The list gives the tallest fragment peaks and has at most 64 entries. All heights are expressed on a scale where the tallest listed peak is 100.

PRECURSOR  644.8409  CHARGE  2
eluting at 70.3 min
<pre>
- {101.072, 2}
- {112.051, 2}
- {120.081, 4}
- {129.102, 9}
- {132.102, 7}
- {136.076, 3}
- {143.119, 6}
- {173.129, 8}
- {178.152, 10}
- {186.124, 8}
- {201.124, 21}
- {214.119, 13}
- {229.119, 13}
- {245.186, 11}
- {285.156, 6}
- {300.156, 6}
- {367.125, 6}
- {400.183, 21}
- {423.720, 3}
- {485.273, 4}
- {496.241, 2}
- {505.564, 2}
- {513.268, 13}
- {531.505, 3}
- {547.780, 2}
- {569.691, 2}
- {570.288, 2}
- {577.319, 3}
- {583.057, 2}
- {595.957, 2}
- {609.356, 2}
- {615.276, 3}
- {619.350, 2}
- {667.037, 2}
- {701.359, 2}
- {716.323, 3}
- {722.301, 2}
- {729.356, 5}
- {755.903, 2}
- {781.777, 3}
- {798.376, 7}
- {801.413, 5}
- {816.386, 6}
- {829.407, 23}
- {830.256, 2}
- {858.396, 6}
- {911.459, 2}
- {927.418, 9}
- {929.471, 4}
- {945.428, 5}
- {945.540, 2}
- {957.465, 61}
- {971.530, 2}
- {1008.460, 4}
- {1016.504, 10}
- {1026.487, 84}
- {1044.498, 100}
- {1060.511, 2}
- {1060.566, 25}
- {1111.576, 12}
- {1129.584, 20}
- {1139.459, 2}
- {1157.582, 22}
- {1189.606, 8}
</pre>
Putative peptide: VEDDRTLQSLL (prob. 0.99)
Modified residues: none
Calculated monoisotopic mass: 1287.6670 Da
Error: +0.2 ppm
Matched intensity: 66%
Bond coverage: 9 of 10
Protein: Nuclear pore complex protein Nup205 (NUP205, Q92621)
Species: Homo sapiens
Peak annotations: b9 1044.498, b9-H2O 1026.487, b8 957.465, y9 1060.566, b7 829.407, b10 1157.582, a2 201.124, a10 1129.584, b2 229.119, y2 245.186, a9 1016.504, y10 1189.606, y1 132.102, a7 801.413, a8 929.471, b5 615.276, b6 716.323, Q immonium 101.072, y8 945.540, b10-H2O^2 570.288

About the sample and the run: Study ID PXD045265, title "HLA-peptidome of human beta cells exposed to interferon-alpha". The sample material stems from Homo sapiens. Sample details: strain: ECN90 beta-cell line; material: pancreatic beta cells; treatment: interferon-alpha; fraction: odd HPLC fractions pool. Keep in mind that nobody digested this sample with a protease before measuring it. Measurements were performed with Q Exactive HF as the instrument.